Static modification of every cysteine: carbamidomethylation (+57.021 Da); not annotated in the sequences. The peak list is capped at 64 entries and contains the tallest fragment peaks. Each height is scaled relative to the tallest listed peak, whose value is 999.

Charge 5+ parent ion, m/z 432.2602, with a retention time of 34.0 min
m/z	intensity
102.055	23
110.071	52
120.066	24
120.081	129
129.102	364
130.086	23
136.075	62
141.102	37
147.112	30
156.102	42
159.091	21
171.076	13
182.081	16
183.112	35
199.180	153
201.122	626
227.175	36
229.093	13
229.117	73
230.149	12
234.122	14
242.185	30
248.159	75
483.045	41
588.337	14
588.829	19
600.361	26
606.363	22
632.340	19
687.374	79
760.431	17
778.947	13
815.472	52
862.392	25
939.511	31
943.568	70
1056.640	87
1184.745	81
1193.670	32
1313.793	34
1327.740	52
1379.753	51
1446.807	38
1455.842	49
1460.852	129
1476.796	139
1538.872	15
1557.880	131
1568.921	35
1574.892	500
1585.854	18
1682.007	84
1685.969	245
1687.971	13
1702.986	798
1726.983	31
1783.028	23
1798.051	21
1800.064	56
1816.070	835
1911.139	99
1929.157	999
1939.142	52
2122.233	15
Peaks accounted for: y1 +K = 147.112; y2 +T = 248.159; y6 = 687.374; y7 +K = 815.472; y8 +K = 943.568; y9 +L = 1056.640; y10 +K = 1184.745; y11 +E = 1313.793; y12 +F = 1460.852; y13 +N = 1574.892; y14 +K = 1702.986; y15 +L = 1816.070; y16 +I = 1929.157; b2 +DI = 229.117; y1-H2O = 129.102; y1-NH3 = 130.086; y2-H2O = 230.149; y13-NH3 = 1557.880; y13-H2O++ = 778.947; y14-NH3 = 1685.969; y15-H2O = 1798.051; y16-H2O = 1911.139; a2 = 201.122; internal II-CO = 199.180; internal II = 227.175; internal LK = 242.185; imm E = 102.055; imm F = 120.081
Candidates:
1. DIILKNFEKLKKPRGETK (prob. 99%)
Calculated mass: 2156.2681 Da | Share of listed intensity explained: 82% | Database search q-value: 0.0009 | Protein match: Proteasome activator complex subunit 1 (Psme1, P97371) | Species: Mus musculus | Neutral mass: 2156.265 Da | Order not fixed by the main ion series: D1-I2, P13-E16

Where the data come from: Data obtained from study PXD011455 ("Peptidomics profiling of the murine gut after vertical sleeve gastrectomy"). Species sampled: Mus musculus. Recorded for this sample: extract: 80% acetonitrile supernatant, HLB solid phase extraction, reduced and alkylated peptides. Note that the peptides were measured with no protease digestion. Spectra were acquired on Q Exactive.